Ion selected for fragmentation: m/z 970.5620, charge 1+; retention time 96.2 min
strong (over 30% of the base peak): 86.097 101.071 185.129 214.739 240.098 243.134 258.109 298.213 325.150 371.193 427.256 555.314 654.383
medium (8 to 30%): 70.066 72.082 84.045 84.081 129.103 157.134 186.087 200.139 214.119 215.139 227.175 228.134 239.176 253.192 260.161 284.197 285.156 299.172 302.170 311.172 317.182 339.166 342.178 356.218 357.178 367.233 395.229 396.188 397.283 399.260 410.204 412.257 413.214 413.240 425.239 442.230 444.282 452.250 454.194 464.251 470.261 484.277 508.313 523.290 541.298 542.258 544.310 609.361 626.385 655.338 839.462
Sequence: ALLEQVNAL
Estimated confidence: 0.80
Other candidates: AILEVAGGQL - 0.15
The evidence is split between these peptides.
Observed mass: 969.555 Da
Fragment matches (best match): 371.19 = int. LEQ | 86.10 = immonium L/I | 298.21 = b_3 | 185.13 = b_2 | 427.26 = b_4 | 555.31 = b_5 | 654.38 = b_6 | 101.07 = immonium Q | 339.17 = int. EQV-H2O | 470.26 = int. LEQV | 357.18 = int. EQV | 299.17 = y_3-H2O | 157.13 = a_2 | 285.16 = int. VNA | 839.46 = b_8 | 655.34 = y_6-H2O | 342.18 = int. QVN | 72.08 = immonium V | 399.26 = a_4 | 626.39 = a_6 | 356.22 = int. LLE | 413.21 = int. QVNA | 317.18 = y_3 | 484.28 = int. LLEQ | 544.31 = y_5 | 84.05 = immonium E-H2O

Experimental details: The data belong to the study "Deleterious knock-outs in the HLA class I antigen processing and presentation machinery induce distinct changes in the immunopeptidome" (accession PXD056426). Sample source (organism): Homo sapiens. Sample conditions: strain: HAP1; material: cultured cells; extract: HLA class I immunopeptides (W6/32 immunoprecipitation). Digestion enzyme: none used. For these measurements the instrument was Q Exactive HF and fragmentation was done by HCD.